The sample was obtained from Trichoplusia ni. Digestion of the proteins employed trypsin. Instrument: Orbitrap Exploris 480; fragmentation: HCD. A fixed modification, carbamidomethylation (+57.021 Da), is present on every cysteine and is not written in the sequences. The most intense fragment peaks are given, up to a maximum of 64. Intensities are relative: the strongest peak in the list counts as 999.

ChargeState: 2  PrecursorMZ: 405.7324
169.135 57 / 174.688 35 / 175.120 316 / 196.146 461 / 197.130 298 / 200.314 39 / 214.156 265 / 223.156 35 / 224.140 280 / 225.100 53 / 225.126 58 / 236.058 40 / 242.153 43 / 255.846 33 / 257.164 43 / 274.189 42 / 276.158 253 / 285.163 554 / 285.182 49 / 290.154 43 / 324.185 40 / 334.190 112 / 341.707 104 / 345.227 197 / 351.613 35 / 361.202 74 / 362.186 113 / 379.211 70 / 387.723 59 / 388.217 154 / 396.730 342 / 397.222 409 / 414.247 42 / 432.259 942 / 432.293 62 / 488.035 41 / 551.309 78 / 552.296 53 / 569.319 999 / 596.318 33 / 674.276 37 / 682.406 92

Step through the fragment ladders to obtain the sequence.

Neutral mass 809.450 Da (precursor m/z 405.7324, 2+).

y ions, from the C-terminus, starting at water plus a proton (19.018):
y1 175.120: +156.102 = R
y2 274.189: +99.069 = V
y3 345.227: +71.038 = A
y4 432.259: +87.032 = S
y5 569.319: +137.060 = H
y6 682.406: +113.087 = L/I
From the last y ion up to MH+: 128.05 = Q

The b series goes from the N-terminus, and its starting value is a proton (1.007):
b2 242.153: +241.146 = a gap (could be L/I + Q, in either order)
b3 379.211: +137.058 = H

The peptide in the match is QLHSAVR, at 809.451 Da by calculation. Telling L from I takes more than these masses.

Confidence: high, 99%
Matched peaks:
175.120 y1
214.156 a2
224.140 b2-H2O
225.100 HS internal
225.126 b2-NH3
242.153 b2
257.164 y2-NH3
274.189 y2
276.158 y5-H2O 2+
285.163 y5 2+
341.707 y6 2+
345.227 y3
361.202 b3-H2O
362.186 b3-NH3
379.211 b3
396.730 precursor-H2O 2+
397.222 precursor-NH3 2+
414.247 y4-H2O
432.259 y4
551.309 y5-H2O
552.296 y5-NH3
569.319 y5
682.406 y6